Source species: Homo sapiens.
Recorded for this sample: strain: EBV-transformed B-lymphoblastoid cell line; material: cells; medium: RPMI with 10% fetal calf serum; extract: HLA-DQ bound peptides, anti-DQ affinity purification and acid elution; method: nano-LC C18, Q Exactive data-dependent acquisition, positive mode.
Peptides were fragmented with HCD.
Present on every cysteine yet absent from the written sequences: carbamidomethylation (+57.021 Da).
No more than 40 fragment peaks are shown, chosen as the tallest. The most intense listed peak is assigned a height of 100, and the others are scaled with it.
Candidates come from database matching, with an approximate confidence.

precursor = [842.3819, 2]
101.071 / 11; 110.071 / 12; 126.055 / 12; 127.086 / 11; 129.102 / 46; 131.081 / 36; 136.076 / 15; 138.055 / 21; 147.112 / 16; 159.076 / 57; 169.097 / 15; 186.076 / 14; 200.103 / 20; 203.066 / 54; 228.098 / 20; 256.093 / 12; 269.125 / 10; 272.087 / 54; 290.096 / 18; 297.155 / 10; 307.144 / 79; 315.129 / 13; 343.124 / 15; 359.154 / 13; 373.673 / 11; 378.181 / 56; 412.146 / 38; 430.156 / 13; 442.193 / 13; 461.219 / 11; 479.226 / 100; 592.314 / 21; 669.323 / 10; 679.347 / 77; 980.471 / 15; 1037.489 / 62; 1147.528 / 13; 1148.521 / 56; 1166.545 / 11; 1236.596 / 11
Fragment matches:
479.226	y(4)
307.144	y(2)
679.347	y(6)
1037.489	y(10)
159.076	b(2)
1148.521	y(11)-NH3
378.181	y(3)
272.087	internal SSD-H2O
203.066	internal SD
129.102	y(1)-H2O
131.081	a(2)
592.314	y(5)
228.098	b(3)-H2O
200.103	internal AQ
290.096	internal SSD
147.112	y(1)
343.124	b(4)-H2O
980.471	y(9)
1147.528	y(11)-H2O
359.154	internal GSDV
430.156	b(5)-H2O
1236.596	y(12)
101.071	imm Q
461.219	y(4)-H2O
Peptide call: ASSDSAQGSDVSLTACK (secure, 99%)
Intensity explained: 79%
Cleavages seen: 10 of 16
Neutral mass: 1682.749 Da